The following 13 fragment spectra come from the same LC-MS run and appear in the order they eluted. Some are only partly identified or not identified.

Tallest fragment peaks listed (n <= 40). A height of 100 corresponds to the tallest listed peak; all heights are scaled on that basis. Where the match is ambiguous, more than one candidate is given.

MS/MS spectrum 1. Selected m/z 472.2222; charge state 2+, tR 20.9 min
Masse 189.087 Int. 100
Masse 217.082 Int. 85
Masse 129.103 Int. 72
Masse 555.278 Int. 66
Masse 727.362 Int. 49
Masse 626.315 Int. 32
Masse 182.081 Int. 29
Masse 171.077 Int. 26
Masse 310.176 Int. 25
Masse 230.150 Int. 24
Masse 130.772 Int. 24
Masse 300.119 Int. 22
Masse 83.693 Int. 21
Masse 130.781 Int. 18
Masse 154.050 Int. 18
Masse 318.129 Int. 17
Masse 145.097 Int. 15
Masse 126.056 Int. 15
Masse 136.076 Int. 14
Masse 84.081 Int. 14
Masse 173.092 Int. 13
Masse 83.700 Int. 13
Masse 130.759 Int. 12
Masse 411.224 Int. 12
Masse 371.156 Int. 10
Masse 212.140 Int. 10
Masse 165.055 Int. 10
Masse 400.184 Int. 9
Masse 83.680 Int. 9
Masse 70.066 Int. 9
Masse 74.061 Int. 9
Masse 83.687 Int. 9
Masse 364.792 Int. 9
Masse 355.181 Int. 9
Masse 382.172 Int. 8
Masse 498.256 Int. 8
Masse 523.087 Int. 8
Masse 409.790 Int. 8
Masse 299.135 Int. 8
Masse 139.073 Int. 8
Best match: SETAGSTKY
Match probability: 0.99
Modifications: none
Elemental formula: C39H62N10O17
Theoretical neutral mass: 942.4294 Da
Mass error: +0.4 ppm
Explained intensity: 64%
Protein: Ubiquitin carboxyl-terminal hydrolase 9X (USP9X, Q93008)
Protein's organism: Homo sapiens
Labelled peaks: 74.061 -> immonium T; 84.081 -> immonium K-NH3; 136.076 -> immonium Y; 145.097 -> int. TA-CO; 173.092 -> int. TA; 182.081 -> y_1; 189.087 -> a_2; 212.140 -> int. TK-H2O; 217.082 -> b_2; 230.150 -> int. TK; 300.119 -> b_3-H2O; 310.176 -> y_2; 318.129 -> b_3; 355.181 -> y_7-H2O++; 371.156 -> b_4-H2O; 411.224 -> y_3; 498.256 -> y_4; 555.278 -> y_5; 626.315 -> y_6; 727.362 -> y_7

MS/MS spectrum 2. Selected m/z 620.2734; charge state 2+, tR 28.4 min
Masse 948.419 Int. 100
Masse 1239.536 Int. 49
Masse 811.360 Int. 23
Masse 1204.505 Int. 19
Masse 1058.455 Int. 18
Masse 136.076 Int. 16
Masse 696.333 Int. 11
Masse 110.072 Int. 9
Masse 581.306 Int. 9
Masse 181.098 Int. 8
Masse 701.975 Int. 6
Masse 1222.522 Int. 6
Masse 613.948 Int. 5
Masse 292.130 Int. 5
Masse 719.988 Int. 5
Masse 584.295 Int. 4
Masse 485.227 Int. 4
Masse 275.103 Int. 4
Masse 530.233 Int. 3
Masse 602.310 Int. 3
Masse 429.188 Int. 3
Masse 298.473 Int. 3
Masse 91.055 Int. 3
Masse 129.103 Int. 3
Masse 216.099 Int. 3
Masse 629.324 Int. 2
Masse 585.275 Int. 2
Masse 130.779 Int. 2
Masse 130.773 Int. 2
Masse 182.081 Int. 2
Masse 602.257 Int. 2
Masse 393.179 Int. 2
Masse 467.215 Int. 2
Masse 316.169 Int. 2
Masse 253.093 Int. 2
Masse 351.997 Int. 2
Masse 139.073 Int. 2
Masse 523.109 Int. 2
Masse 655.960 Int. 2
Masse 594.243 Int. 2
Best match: YQHDDGRVSY
Match probability: 0.99
Modifications: none
Elemental formula: C53H74N16O19
Theoretical neutral mass: 1238.5316 Da
Mass error: +0.5 ppm
Explained intensity: 67%
Protein: Glia maturation factor beta (GMFB, P60983)
Protein's organism: Homo sapiens
Labelled peaks: 110.072 -> immonium H; 136.076 -> immonium Y; 182.081 -> y_1; 253.093 -> int. HD; 275.103 -> b_2-NH3; 292.130 -> b_2; 429.188 -> b_3; 530.233 -> y_9-NH3++; 581.306 -> y_5; 696.333 -> y_6; 811.360 -> y_7; 948.419 -> y_8; 1239.536 -> precursor

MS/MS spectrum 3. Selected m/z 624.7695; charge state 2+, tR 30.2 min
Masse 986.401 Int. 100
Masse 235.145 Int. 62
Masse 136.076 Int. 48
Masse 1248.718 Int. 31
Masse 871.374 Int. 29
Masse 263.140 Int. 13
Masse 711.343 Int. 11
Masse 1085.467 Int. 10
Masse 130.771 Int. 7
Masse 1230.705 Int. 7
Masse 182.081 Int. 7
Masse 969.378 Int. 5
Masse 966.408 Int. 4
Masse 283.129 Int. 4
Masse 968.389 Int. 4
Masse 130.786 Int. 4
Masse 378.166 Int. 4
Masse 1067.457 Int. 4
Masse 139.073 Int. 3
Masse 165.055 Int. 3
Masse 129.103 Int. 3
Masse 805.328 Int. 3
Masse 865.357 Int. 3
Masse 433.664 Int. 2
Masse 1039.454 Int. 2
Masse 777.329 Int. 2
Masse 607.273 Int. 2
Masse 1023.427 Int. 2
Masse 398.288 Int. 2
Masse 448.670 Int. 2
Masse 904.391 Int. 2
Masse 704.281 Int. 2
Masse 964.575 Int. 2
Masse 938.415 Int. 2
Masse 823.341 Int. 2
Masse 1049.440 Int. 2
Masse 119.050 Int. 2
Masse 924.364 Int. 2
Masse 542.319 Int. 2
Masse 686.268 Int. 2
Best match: YVDC(+57.02)GRNTTY
Match probability: 0.99
Modifications: carbamidomethylation on C4
Elemental formula: C52H77N15O19S
Theoretical neutral mass: 1247.5241 Da
Mass error: +0.3 ppm
Explained intensity: 77%
Protein: Transmembrane protein 106B (TMEM106B, Q9NUM4)
Protein's organism: Homo sapiens
Labelled peaks: 136.076 -> immonium Y; 182.081 -> y_1; 235.145 -> a_2; 263.140 -> b_2; 283.129 -> y_2; 378.166 -> b_3; 711.343 -> y_6; 865.357 -> b_7; 871.374 -> y_7; 938.415 -> a_8; 966.408 -> b_8; 968.389 -> y_8-H2O; 969.378 -> y_8-NH3; 986.401 -> y_8; 1049.440 -> b_9-H2O; 1067.457 -> b_9; 1085.467 -> y_9

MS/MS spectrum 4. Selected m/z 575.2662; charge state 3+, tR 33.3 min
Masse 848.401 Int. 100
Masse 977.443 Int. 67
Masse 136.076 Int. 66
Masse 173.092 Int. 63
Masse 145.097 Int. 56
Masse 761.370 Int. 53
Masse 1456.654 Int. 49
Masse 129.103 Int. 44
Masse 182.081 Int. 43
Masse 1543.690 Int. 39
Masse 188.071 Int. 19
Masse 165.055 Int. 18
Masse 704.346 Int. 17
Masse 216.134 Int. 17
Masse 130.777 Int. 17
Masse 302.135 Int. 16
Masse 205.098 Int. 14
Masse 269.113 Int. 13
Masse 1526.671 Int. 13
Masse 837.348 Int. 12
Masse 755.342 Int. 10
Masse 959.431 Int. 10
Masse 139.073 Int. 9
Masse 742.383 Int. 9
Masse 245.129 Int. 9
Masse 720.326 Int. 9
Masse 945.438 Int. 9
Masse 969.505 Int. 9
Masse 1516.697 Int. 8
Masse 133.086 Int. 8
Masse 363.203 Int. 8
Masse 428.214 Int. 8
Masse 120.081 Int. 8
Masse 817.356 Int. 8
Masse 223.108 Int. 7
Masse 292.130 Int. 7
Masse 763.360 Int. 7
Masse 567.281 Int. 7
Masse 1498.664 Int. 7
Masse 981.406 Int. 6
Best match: SKFNYSGSGGRSGGNSY-(-0.98)
Match probability: 0.80
Labelled peaks: 120.081 -> immonium F; 136.076 -> immonium Y; 216.134 -> b_2; 363.203 -> b_3; 720.326 -> b_15-NH3++; 1456.654 -> b_15; 1526.671 -> b_16-NH3; 1543.690 -> b_16
Likely co-fragmented peptide: TAESGGARQSW, charge 2, m/z 575.27; its peaks: 173.092 -> b_2; 205.098 -> y_1; 292.130 -> y_2; 302.135 -> b_3; 704.346 -> y_6; 761.370 -> y_7; 848.401 -> y_8; 945.438 -> b_10; 977.443 -> y_9

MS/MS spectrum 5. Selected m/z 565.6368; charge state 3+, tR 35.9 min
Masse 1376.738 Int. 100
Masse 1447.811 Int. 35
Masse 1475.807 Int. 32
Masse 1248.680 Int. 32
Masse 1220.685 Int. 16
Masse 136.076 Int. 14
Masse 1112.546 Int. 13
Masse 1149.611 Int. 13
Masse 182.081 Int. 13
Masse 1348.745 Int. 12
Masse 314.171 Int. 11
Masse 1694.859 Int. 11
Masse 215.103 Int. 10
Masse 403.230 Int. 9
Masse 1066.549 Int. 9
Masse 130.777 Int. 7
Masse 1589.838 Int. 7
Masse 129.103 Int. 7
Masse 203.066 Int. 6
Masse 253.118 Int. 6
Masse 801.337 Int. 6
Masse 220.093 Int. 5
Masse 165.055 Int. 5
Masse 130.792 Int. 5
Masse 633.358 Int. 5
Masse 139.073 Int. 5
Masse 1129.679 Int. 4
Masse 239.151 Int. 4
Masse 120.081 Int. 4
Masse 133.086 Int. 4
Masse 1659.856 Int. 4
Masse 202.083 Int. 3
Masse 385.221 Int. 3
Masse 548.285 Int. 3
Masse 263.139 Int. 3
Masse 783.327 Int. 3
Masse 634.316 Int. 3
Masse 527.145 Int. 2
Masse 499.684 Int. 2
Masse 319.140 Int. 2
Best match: KRGSYRGGSISVQVNS
Match probability: 0.90
Modifications: none
Elemental formula: C70H119N25O24
Theoretical neutral mass: 1693.8860 Da
Mass error: +1.5 ppm
Explained intensity: 63%
Protein: Nucleolar and coiled-body phosphoprotein 1 (NOLC1, Q14978)
Protein's organism: Homo sapiens
Labelled peaks: 136.076 -> immonium Y; 202.083 -> y_2-H2O; 203.066 -> y_2-NH3; 220.093 -> y_2; 1149.611 -> b_11; 1220.685 -> a_12; 1248.680 -> b_12; 1348.745 -> a_13; 1376.738 -> b_13; 1447.811 -> a_14; 1475.807 -> b_14; 1589.838 -> b_15

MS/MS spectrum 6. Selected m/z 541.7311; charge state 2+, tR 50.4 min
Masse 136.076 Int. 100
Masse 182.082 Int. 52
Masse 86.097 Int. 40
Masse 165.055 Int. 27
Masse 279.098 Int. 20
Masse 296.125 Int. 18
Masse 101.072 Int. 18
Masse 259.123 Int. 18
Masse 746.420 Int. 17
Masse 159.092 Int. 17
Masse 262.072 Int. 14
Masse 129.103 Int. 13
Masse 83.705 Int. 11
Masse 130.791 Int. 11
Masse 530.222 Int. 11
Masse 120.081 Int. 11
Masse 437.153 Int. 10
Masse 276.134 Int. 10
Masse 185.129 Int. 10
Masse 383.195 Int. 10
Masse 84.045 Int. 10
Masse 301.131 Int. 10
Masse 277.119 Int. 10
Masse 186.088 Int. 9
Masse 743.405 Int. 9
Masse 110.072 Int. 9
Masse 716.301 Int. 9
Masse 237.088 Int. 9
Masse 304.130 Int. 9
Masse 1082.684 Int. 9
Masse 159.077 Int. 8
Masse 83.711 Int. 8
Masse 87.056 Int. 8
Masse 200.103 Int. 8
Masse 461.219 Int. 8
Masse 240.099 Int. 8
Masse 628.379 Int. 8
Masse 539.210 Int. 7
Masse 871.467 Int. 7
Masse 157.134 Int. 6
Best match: ASEQNWANY
Match probability: 0.99
Modifications: none
Elemental formula: C47H63N13O17
Theoretical neutral mass: 1081.4465 Da
Mass error: +1.1 ppm
Explained intensity: 45%
Protein: Gap junction alpha-1 protein (GJA1, P17302)
Protein's organism: Homo sapiens
Labelled peaks: 84.045 -> immonium E-H2O; 87.056 -> immonium N; 101.072 -> immonium Q; 136.076 -> immonium Y; 159.077 -> b_2; 159.092 -> immonium W; 182.082 -> y_1; 279.098 -> y_2-NH3; 296.125 -> y_2; 530.222 -> b_5; 716.301 -> b_6

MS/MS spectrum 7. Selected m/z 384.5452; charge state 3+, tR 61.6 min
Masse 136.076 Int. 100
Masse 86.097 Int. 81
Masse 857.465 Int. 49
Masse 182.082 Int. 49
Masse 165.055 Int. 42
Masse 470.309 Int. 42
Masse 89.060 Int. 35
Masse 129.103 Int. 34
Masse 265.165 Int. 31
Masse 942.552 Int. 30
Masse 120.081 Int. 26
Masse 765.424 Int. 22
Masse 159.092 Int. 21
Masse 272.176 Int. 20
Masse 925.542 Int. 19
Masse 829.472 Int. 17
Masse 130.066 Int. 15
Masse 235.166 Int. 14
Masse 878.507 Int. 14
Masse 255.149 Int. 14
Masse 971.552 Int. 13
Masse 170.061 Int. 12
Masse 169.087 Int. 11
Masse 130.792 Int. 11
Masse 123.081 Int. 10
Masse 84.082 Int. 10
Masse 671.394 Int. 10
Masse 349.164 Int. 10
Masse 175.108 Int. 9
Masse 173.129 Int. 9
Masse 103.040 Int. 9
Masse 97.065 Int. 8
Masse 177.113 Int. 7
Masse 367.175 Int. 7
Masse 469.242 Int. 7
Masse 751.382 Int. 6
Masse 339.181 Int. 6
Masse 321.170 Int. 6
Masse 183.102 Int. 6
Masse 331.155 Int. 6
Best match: SKRIWGELY
Match probability: 0.90
Modifications: none
Elemental formula: C54H82N14O14
Theoretical neutral mass: 1150.6135 Da
Mass error: +0.2 ppm
Explained intensity: 40%
Protein: Nucleolar GTP-binding protein 2 (GNL2, Q13823)
Protein's organism: Homo sapiens
Labelled peaks: 84.082 -> immonium K-NH3; 86.097 -> immonium L/I; 136.076 -> immonium Y; 159.092 -> immonium W; 182.082 -> y_1; 671.394 -> b_5; 829.472 -> a_7; 857.465 -> b_7

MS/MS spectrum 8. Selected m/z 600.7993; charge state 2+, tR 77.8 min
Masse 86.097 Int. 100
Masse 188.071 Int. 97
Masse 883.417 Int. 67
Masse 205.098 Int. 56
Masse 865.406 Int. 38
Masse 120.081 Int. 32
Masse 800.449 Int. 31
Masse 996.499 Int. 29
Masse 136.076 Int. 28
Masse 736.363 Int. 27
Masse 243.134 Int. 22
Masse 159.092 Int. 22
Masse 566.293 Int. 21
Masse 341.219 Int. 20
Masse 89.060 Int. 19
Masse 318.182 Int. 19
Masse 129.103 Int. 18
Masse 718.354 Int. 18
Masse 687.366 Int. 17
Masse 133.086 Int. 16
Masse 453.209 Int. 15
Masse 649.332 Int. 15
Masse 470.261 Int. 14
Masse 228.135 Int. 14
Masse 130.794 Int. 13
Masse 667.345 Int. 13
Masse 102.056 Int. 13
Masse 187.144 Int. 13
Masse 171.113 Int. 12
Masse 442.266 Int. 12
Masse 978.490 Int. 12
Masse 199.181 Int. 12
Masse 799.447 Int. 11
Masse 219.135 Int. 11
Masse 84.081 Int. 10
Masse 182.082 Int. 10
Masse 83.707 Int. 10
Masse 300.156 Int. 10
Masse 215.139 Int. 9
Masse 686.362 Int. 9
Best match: HSIDITSELW
Match probability: 0.99
Modifications: none
Elemental formula: C54H81N13O18
Theoretical neutral mass: 1199.5823 Da
Mass error: +1.5 ppm
Explained intensity: 52%
Protein: Breast cancer metastasis-suppressor 1-like protein (BRMS1L, Q5PSV4)
Protein's organism: Homo sapiens
Labelled peaks: 86.097 -> immonium L/I; 102.056 -> immonium E; 159.092 -> immonium W; 187.144 -> int. IT-CO; 205.098 -> y_1; 215.139 -> int. IT; 243.134 -> int. EL; 318.182 -> y_2; 453.209 -> b_4; 566.293 -> b_5; 649.332 -> b_6-H2O; 667.345 -> b_6; 736.363 -> b_7-H2O; 865.406 -> b_8-H2O; 883.417 -> b_8; 978.490 -> b_9-H2O; 996.499 -> b_9

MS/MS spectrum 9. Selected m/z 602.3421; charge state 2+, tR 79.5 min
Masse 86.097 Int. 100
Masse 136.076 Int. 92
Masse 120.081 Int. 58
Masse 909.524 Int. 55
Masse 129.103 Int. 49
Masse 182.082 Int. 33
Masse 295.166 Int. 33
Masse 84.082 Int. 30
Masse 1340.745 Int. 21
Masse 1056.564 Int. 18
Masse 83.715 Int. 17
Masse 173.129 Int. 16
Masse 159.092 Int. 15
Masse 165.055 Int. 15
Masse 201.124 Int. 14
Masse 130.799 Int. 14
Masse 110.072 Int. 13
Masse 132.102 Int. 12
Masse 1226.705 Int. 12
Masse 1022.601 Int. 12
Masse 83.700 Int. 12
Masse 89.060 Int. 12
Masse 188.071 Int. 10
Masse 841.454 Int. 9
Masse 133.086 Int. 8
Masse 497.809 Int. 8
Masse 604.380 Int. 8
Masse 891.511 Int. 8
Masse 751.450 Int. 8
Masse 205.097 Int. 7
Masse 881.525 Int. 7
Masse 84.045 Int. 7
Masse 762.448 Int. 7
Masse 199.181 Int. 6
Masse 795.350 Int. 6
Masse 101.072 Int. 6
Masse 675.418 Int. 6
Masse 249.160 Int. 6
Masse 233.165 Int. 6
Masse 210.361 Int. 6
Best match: KKSFLFSALY
Match probability: 0.90
Modifications: none
Elemental formula: C60H90N12O14
Theoretical neutral mass: 1202.6699 Da
Mass error: -0.2 ppm
Explained intensity: 57%
Protein: Very long chain fatty acid elongase 6 (ELOVL6, Q9H5J4)
Protein's organism: Homo sapiens
Labelled peaks: 84.082 -> immonium K-NH3; 86.097 -> immonium L/I; 120.081 -> immonium F; 136.076 -> immonium Y; 182.082 -> y_1; 295.166 -> y_2; 604.380 -> b_5; 751.450 -> b_6; 881.525 -> a_8; 891.511 -> b_8-H2O; 909.524 -> b_8; 1022.601 -> b_9

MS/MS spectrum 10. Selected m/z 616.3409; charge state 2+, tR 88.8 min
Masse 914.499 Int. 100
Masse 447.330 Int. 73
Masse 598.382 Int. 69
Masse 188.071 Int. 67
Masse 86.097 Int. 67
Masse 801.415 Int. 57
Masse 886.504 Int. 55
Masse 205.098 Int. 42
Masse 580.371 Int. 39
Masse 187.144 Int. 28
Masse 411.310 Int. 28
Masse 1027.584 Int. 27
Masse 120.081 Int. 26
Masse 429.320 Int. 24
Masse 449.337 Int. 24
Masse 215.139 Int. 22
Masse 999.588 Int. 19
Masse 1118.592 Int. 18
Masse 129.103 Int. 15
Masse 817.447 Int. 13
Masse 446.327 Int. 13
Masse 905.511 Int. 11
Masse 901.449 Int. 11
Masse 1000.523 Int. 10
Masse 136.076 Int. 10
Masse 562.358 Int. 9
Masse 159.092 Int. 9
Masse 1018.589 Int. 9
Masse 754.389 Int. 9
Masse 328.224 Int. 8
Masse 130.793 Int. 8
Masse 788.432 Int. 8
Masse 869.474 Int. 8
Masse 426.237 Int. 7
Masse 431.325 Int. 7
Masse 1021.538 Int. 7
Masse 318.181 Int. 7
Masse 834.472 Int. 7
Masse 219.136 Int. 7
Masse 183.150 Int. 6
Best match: IPAEKFDLIW
Match probability: 0.99
Modifications: none
Elemental formula: C61H90N12O15
Theoretical neutral mass: 1230.6649 Da
Mass error: +1.9 ppm
Explained intensity: 46%
Protein: ATP synthase mitochondrial F1 complex assembly factor 1 (ATPAF1, Q5TC12)
Protein's organism: Homo sapiens
Labelled peaks: 86.097 -> immonium L/I; 120.081 -> immonium F; 159.092 -> immonium W; 183.150 -> a_2; 205.098 -> y_1; 318.181 -> y_2; 426.237 -> int. PAEK; 801.415 -> b_7; 886.504 -> a_8; 914.499 -> b_8; 999.588 -> a_9; 1021.538 -> y_8; 1027.584 -> b_9; 1118.592 -> y_9
Likely co-fragmented peptide: TLLAAEFLKQV, charge 2, m/z 616.87; its peaks: 215.139 -> b_2; 328.224 -> b_3; 834.472 -> y_7; 905.511 -> y_8; 1018.589 -> y_9

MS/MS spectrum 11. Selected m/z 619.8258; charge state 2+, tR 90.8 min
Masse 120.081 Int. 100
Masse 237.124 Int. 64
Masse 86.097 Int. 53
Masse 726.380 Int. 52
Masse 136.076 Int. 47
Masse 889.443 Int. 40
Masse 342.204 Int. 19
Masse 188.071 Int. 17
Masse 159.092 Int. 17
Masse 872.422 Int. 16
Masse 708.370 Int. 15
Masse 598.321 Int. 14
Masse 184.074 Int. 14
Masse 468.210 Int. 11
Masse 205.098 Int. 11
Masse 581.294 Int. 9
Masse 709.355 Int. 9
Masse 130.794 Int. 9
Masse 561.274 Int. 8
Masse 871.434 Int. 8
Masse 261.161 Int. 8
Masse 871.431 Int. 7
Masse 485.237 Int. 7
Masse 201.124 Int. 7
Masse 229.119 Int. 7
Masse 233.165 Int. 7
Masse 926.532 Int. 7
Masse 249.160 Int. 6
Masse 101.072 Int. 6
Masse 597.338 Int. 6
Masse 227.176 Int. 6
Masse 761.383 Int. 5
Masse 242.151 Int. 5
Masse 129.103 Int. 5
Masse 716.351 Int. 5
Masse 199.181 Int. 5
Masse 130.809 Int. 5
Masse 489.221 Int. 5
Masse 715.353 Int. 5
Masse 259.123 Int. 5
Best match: QLADGLQYIFA
Match probability: 0.99
Modifications: none
Elemental formula: C58H87N13O17
Theoretical neutral mass: 1237.6343 Da
Mass error: +2.2 ppm
Explained intensity: 72%
Protein: Pre-mRNA-processing-splicing factor 8 (PRPF8, Q6P2Q9)
Protein's organism: Homo sapiens
Labelled peaks: 86.097 -> immonium L/I; 101.072 -> a_1; 120.081 -> immonium F; 136.076 -> immonium Y; 233.165 -> int. IF-CO; 237.124 -> y_2; 242.151 -> b_2; 261.161 -> int. IF; 468.210 -> b_5-NH3; 485.237 -> b_5; 581.294 -> b_6-NH3; 598.321 -> b_6; 708.370 -> b_7-H2O; 709.355 -> b_7-NH3; 726.380 -> b_7; 871.431 -> b_8-H2O; 872.422 -> b_8-NH3; 889.443 -> b_8

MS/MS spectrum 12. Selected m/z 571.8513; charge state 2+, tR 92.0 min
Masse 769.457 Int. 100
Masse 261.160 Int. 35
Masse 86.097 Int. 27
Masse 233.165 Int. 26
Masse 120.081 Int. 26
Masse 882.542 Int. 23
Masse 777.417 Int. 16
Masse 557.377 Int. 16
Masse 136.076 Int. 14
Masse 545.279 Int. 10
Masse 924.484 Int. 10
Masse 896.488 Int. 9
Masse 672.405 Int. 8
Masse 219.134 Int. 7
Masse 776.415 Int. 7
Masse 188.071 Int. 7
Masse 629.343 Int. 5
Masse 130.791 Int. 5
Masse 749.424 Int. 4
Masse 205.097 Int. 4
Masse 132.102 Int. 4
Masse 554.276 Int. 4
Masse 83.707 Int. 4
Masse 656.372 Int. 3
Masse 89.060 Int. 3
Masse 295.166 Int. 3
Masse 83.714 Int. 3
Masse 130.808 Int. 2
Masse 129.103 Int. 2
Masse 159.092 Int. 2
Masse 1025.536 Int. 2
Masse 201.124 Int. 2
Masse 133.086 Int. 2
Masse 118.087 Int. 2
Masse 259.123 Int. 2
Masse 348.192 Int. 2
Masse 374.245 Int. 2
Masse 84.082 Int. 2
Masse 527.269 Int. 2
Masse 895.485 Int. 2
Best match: FLLPDGLVRL
Match probability: 0.99
Modifications: none
Elemental formula: C55H91N13O13
Theoretical neutral mass: 1141.6859 Da
Mass error: +1.9 ppm
Explained intensity: 65%
Protein: NBAS subunit of NRZ tethering complex (NBAS, A2RRP1)
Protein's organism: Homo sapiens
Labelled peaks: 86.097 -> immonium L/I; 120.081 -> immonium F; 132.102 -> y_1; 233.165 -> a_2; 261.160 -> b_2; 374.245 -> b_3; 557.377 -> y_5; 672.405 -> y_6; 769.457 -> y_7; 882.542 -> y_8

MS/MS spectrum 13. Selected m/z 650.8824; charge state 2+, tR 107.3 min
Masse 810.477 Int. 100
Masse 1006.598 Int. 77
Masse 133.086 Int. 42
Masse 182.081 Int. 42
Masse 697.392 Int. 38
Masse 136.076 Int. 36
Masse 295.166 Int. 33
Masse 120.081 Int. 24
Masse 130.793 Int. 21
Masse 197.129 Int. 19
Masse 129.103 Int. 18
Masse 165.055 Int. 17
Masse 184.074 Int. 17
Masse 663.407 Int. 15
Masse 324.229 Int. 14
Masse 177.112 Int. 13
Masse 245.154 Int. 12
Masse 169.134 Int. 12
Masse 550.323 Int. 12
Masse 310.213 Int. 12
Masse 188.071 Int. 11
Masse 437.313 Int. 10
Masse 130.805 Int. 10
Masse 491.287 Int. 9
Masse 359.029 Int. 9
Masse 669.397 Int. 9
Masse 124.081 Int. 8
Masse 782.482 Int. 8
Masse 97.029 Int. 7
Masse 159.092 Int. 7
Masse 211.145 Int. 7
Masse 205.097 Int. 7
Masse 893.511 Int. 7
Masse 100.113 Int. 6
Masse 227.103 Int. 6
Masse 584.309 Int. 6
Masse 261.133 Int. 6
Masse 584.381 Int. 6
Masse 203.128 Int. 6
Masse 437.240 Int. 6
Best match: FPEPLIIPVLY
Match probability: 0.99
Modifications: none
Elemental formula: C67H101N11O15
Theoretical neutral mass: 1299.7479 Da
Mass error: +1.8 ppm
Explained intensity: 68%
Protein: Bromodomain adjacent to zinc finger domain protein 1A (BAZ1A, Q9NRL2)
Protein's organism: Homo sapiens
Labelled peaks: 120.081 -> immonium F; 136.076 -> immonium Y; 169.134 -> int. PV-CO; 182.081 -> y_1; 197.129 -> int. PV; 211.145 -> int. PL; 227.103 -> int. PE; 295.166 -> y_2; 310.213 -> int. IPV; 324.229 -> int. PLI; 437.240 -> int. PEPL; 437.313 -> int. PLII; 491.287 -> y_4; 550.323 -> int. PEPLI; 584.309 -> b_5; 663.407 -> int. PEPLII; 669.397 -> a_6; 697.392 -> b_6; 782.482 -> a_7; 810.477 -> b_7; 1006.598 -> b_9

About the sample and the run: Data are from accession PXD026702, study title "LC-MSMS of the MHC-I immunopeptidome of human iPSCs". The specimen is from Homo sapiens. The sample: strain: Fibro-iPSC; material: cells; treatment: interferon gamma; dose: 40 ng/mL; time: 72 hours; extract: MHC class I immunoprecipitation (W6/32). The spectra come from peptides that were not subjected to protease digestion. MS instrument: Q Exactive HF.